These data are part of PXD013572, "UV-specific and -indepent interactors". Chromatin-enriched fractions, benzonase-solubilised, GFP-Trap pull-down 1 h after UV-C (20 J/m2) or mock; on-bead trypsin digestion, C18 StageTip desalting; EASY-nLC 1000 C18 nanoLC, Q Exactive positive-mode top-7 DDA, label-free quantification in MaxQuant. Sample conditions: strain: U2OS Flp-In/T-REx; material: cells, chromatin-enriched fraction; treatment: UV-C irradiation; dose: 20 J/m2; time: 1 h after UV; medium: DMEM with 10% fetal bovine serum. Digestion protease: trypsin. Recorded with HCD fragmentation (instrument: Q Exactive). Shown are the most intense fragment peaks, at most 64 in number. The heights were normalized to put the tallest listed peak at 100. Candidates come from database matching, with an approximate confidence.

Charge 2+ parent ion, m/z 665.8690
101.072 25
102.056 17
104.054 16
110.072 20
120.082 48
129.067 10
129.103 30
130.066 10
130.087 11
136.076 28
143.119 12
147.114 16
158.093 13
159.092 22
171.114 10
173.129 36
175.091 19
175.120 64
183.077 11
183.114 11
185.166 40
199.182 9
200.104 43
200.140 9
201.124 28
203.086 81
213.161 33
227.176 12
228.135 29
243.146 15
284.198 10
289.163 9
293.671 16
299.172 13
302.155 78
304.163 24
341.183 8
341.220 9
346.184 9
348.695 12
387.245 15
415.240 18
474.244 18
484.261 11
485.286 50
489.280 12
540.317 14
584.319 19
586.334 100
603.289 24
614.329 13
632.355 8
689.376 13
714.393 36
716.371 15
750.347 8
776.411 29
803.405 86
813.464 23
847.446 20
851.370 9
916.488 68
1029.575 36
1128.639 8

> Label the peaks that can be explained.
101.072: imm. Q, 102.056: imm. E, 104.054: imm. M, 158.093: y1-NH3, 175.091: a2, 175.120: y1, 203.086: b2, 284.198: int AVI, 289.163: y2, 302.155: b3, 346.184: y3, 387.245: a4, 415.240: b4, 474.244: y4, 603.289: y5, 716.371: y6, 803.405: y7, 916.488: y8, 1029.575: y9, 1128.639: y10

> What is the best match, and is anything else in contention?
{"MAVILSLEQGNR": 0.99}